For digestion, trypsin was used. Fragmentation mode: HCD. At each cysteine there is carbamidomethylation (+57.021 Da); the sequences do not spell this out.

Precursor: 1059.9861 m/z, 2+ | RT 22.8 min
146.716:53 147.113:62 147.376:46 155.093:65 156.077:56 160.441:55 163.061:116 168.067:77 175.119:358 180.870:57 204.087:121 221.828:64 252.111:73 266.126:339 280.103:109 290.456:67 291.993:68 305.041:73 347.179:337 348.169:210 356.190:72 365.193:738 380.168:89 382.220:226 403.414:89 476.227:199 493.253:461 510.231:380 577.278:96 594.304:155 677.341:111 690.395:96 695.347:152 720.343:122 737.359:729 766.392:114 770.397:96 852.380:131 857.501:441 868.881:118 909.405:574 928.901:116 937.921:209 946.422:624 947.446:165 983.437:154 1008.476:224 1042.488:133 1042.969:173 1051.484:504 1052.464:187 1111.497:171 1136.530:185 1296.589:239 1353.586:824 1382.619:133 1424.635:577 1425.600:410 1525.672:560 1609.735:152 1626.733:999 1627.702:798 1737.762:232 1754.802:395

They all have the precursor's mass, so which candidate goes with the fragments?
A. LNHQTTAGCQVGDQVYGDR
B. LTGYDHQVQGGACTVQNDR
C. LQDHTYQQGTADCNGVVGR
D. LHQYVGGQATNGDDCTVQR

A. Matching b and y ions: 22 for A, 2 for B, 2 for C and 1 for D.

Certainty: near certain
What each peak is:
1626.733  y15
1353.586  y12
365.193  b3
737.359  y6
946.422  y17(2+)
1424.635  y13
909.405  y8
1525.672  y14
1051.484  precursor-NH3(2+)
493.253  b4
1754.802  y16
510.231  y4
175.119  y1
266.126  HQ internal
347.179  b3-H2O
1737.762  y16-NH3
1008.476  y9
348.169  b3-NH3
937.921  y17-NH3(2+)
476.227  b4-NH3
1136.530  y10
1111.497  b10
594.304  b5
983.437  b9
695.347  b6
1609.735  b15
1382.619  b13
852.380  y7
720.343  y6-NH3
868.881  y16-H2O(2+)
766.392  b7
677.341  b6-H2O
577.278  b5-NH3
380.168  NHQ internal
252.111  NH internal